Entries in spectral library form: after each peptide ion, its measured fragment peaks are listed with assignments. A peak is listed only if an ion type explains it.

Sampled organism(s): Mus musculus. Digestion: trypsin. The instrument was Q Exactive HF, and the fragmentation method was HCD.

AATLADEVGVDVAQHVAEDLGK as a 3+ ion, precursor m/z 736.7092
129.102   500 [y1-H2O+]
130.087   188 [y1-NH3+]
143.082   336 [b2+]
147.113   338 [y1+]
159.077   213 [internal AD-CO]
171.113   195 [internal VA]
187.071   465 [internal AD]
187.144   899 [internal TL-CO]
197.129   300 [internal TL-H2O]
204.134   564 [y2+]
215.139   358 [internal TL]
226.119   997 [b3-H2O+]
244.129   999 [b3+]
245.077   392 [internal DE]
272.124   230 [internal GVD]
316.114   413 [internal ADE]
317.218   608 [y3+]
339.203   576 [b4-H2O+]
357.214   216 [b4+]
371.193   221 [internal VGVD]
410.239   196 [b5-H2O+]
432.246   203 [y4+]
632.326   460 [y6+]
719.370   548 [y14++]
731.395   236 [y7+]
768.907   224 [y15++]
868.453   420 [y8+]
890.939   213 [y17++]
926.457   262 [y18++]
1067.550   358 [y10+]
1281.649   285 [y12+]
1437.741   205 [y14+]
Certainty: very strong, 99%

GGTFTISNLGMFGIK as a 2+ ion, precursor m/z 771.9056
120.081   999 [immonium F]
129.102   325 [y1-H2O+]
130.086   75 [y1-NH3+]
147.113   103 [y1+]
216.098   63 [b3+]
317.218   63 [y3+]
350.171   109 [internal TFT]
464.285   89 [y4+]
879.474   67 [y8+]
966.512   198 [y9+]
1079.584   67 [y10+]
Certainty: very strong, 99%

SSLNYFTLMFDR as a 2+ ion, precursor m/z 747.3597
120.081   608 [immonium F]
136.076   383 [immonium Y]
147.077   141 [a2+]
173.129   195 [internal SL-CO]
175.072   136 [b2+]
175.119   999 [y1+]
183.114   123 [internal SL-H2O]
201.124   298 [internal SL]
228.134   240 [internal LN]
270.145   278 [b3-H2O+]
437.215   160 [y3+]
568.250   175 [y4+]
681.337   229 [y5+]
782.385   496 [y6+]
929.455   644 [y7+]
1092.510   283 [y8+]
1206.571   219 [y9+]
Certainty: very strong, 99%

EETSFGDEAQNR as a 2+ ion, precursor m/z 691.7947
120.081   417 [immonium F]
175.119   363 [y1+]
231.098   318 [a2+]
241.082   316 [b2-H2O+]
259.092   303 [b2+]
289.163   118 [y2+]
342.129   238 [b3-H2O+]
417.220   127 [y3+]
429.164   88 [b4-H2O+]
488.258   313 [y4+]
617.301   453 [y5+]
732.326   196 [y6+]
789.349   999 [y7+]
936.418   424 [y8+]
1023.451   268 [y9+]
1124.505   190 [y10+]
Certainty: very strong, 99%